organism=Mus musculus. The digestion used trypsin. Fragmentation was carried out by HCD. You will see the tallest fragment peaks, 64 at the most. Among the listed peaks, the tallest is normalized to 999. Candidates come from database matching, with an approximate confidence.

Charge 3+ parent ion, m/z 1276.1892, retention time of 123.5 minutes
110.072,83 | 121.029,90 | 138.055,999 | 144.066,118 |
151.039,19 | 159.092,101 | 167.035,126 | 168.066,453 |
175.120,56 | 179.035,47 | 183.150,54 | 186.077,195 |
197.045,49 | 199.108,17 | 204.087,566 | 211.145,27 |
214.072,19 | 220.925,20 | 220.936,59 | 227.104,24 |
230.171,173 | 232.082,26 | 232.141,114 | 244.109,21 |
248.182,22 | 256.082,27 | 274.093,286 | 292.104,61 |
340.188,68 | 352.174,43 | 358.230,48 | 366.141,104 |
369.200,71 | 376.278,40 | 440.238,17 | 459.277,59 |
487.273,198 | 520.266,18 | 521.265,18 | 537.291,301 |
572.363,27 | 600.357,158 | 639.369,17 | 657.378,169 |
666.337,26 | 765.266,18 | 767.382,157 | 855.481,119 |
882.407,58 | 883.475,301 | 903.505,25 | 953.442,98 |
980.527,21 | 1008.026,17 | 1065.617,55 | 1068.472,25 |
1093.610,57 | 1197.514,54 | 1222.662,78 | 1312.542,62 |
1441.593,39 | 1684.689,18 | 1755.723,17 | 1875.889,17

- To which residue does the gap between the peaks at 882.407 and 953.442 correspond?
  It works out to 71.035, which fits alanine (A) (residue mass 71.037).

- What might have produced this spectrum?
  * [TMT6plex]-GAELGPEPLELS[Phospho]DS[Phospho]GDDAGWEDEDADTEPAHGR	0.99

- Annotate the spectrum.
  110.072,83 [imm H] | 121.029,90 [none] | 138.055,999 [none] | 144.066,118 [none] |
151.039,19 [none] | 159.092,101 [imm W] | 167.035,126 [none] | 168.066,453 [none] |
175.120,56 [y1] | 179.035,47 [none] | 183.150,54 [none] | 186.077,195 [none] |
197.045,49 [none] | 199.108,17 [none] | 204.087,566 [none] | 211.145,27 [none] |
214.072,19 [none] | 220.925,20 [none] | 220.936,59 [none] | 227.104,24 [none] |
230.171,173 [intact tag] | 232.082,26 [none] | 232.141,114 [y2] | 244.109,21 [none] |
248.182,22 [none] | 256.082,27 [none] | 274.093,286 [none] | 292.104,61 [none] |
340.188,68 [internal EPL] | 352.174,43 [y3-NH3] | 358.230,48 [b2] | 366.141,104 [none] |
369.200,71 [y3] | 376.278,40 [none] | 440.238,17 [y4] | 459.277,59 [a3] |
487.273,198 [b3] | 520.266,18 [y5-NH3] | 521.265,18 [none] | 537.291,301 [y5] |
572.363,27 [a4] | 600.357,158 [b4] | 639.369,17 [b5-H2O] | 657.378,169 [b5] |
666.337,26 [y6] | 765.266,18 [none] | 767.382,157 [y7] | 855.481,119 [a7] |
882.407,58 [y8] | 883.475,301 [b7] | 903.505,25 [none] | 953.442,98 [y9] |
980.527,21 [b8] | 1008.026,17 [none] | 1065.617,55 [a9] | 1068.472,25 [y10] |
1093.610,57 [b9] | 1197.514,54 [y11] | 1222.662,78 [b10] | 1312.542,62 [y12] |
1441.593,39 [y13] | 1684.689,18 [y15] | 1755.723,17 [y16] | 1875.889,17 [none]